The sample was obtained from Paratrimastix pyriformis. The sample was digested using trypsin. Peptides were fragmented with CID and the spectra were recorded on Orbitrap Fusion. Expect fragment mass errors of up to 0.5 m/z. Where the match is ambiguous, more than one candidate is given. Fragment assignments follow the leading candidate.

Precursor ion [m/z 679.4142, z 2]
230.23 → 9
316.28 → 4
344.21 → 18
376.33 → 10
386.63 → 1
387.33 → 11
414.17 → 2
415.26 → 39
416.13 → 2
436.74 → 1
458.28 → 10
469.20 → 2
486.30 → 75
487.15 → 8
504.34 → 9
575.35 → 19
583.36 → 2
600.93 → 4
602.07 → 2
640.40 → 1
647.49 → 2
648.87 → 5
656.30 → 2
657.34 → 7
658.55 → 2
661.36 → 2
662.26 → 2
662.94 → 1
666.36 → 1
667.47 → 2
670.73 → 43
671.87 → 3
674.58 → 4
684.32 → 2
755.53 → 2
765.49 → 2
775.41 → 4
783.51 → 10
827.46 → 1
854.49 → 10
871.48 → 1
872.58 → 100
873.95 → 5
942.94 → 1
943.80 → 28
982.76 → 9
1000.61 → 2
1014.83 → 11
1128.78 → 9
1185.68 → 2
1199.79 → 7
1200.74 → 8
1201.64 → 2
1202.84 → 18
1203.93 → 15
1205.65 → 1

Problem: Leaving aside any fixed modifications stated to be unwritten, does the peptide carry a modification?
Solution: Yes, record a TMT 6/10/11-plex tag on the N-terminus and a TMT 6/10/11-plex tag on K9.

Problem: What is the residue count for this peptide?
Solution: It contains 9 residues.

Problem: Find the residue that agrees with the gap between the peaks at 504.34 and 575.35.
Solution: Measured gap 71.01 versus residue mass 71.04: a match to alanine (A).

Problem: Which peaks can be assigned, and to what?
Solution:
376.33: y(1)
504.34: y(2)
575.35: y(3)
674.58: y(4)
775.41: y(5)
872.58: y(6)
1014.83: y(8)
344.21: b(1)
415.26: b(2)
486.30: b(3)
583.36: b(4)
684.32: b(5)
783.51: b(6)
854.49: b(7)
982.76: b(8)
657.34: y(4)-NH3
469.20: b(3)-NH3
666.36: b(5)-H2O
765.49: b(6)-H2O
316.28: a(1)
387.33: a(2)
458.28: a(3)
755.53: a(6)
670.73: precursor-H2O 2+
416.13: b(2) M+1
487.15: b(3) M+1

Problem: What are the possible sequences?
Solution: (tmt)-NAAPTVAQK(tmt) - confident